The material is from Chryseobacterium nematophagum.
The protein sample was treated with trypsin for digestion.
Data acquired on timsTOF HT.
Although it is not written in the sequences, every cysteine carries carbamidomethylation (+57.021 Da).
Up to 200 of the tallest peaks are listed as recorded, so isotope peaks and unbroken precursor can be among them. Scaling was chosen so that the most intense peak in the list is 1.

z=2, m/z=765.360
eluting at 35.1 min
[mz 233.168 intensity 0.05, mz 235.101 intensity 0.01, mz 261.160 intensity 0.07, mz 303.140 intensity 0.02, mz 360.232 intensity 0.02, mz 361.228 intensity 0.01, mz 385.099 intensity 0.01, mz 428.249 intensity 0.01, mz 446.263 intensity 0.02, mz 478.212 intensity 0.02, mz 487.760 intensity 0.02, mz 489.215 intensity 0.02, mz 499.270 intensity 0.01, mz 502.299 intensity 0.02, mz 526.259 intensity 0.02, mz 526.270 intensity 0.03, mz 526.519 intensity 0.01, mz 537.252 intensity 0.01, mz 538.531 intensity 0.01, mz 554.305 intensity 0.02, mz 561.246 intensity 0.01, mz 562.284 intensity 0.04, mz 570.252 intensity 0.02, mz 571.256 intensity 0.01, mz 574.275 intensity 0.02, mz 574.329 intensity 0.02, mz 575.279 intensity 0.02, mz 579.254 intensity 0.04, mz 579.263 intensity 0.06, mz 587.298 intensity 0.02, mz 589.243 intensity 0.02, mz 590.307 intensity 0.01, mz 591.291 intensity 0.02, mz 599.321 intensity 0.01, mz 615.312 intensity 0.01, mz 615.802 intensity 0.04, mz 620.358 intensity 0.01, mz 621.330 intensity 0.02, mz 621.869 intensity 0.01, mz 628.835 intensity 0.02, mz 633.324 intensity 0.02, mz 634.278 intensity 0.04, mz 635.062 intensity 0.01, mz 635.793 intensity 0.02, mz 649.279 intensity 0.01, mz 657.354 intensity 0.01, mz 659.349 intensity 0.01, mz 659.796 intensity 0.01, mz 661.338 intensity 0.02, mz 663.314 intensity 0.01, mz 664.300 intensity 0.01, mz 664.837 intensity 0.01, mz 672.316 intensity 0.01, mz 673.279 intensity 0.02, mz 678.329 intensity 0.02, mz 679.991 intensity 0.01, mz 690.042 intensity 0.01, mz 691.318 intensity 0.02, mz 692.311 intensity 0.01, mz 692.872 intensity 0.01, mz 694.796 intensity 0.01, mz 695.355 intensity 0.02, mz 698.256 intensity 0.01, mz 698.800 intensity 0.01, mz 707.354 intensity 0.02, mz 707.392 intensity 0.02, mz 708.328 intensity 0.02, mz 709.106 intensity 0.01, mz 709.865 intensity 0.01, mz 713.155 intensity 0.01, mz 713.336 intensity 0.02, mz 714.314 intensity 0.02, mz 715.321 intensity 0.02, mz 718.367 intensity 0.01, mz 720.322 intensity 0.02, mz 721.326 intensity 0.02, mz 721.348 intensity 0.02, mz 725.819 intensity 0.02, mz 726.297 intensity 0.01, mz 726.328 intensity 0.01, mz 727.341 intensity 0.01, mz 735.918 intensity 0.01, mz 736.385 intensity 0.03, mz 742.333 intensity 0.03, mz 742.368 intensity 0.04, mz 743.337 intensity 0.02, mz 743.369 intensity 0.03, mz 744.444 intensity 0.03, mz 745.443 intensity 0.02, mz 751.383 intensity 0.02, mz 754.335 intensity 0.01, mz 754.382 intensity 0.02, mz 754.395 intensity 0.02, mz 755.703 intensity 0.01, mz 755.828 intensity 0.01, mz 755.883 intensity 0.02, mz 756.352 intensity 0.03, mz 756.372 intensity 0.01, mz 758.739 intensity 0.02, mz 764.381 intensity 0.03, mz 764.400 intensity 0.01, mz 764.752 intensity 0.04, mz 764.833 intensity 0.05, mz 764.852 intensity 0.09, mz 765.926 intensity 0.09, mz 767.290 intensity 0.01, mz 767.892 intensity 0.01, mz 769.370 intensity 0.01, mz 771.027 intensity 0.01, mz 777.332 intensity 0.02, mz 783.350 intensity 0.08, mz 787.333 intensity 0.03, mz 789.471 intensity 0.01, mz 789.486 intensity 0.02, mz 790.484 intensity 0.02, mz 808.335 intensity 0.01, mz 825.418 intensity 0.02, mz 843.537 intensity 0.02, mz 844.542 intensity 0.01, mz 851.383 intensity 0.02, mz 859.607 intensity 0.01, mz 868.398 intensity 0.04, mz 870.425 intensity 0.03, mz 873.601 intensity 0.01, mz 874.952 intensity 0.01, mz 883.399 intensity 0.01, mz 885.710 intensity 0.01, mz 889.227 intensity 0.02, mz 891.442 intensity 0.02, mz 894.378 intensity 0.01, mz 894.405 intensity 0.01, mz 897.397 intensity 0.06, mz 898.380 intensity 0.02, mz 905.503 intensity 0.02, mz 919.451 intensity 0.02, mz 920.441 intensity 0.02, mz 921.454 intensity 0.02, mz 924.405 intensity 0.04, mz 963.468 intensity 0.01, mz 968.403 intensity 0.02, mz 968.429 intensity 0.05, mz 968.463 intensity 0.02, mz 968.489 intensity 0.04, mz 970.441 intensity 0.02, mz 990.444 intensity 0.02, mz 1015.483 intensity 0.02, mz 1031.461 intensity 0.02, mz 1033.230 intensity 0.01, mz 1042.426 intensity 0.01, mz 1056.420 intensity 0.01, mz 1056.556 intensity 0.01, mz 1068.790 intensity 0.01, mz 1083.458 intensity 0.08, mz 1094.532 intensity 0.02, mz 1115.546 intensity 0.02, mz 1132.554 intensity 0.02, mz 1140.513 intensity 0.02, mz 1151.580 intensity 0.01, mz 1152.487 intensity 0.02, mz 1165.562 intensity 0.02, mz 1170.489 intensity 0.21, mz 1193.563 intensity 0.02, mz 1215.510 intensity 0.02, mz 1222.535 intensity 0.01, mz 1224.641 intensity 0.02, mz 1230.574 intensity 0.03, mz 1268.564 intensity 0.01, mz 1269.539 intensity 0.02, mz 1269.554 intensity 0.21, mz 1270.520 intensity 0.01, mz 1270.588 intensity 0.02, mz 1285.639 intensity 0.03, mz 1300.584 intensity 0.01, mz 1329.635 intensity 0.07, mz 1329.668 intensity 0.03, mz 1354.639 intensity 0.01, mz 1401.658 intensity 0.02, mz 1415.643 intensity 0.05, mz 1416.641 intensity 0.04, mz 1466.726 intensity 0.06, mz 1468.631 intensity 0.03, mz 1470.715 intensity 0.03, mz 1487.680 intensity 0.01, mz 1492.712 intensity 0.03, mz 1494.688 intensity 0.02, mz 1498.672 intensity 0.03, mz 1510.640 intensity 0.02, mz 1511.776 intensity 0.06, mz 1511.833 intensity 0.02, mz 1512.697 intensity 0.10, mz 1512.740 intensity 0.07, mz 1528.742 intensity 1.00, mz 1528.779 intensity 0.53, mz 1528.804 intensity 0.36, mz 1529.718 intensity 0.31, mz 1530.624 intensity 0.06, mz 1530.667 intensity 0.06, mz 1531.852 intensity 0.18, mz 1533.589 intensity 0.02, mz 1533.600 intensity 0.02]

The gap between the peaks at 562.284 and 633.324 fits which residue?
A gap of 71.040 fits alanine (A), residue mass 71.037.

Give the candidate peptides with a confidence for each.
{"IFVSDANGFTEDSK": 0.99}

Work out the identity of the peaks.
478.212 y4
579.263 y5
783.350 y7
897.397 y8
968.429 y9
1083.458 y10
1170.489 y11
1269.554 y12
261.160 b2
360.232 b3
562.284 b5
633.324 b6
561.246 y5-H2O
708.328 y6-H2O
1152.487 y11-H2O
615.312 b6-H2O
233.168 a2
756.352 parent-H2O^2
1529.718 parent

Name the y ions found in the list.
y4, y5, y7, y8, y9, y10, y11 and y12.

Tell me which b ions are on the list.
b2, b3, b5 and b6.

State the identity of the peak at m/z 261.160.
m/z 261.160: b2, the first 2 residues (IF), charge 1+.

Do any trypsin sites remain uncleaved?
The peptide contains none.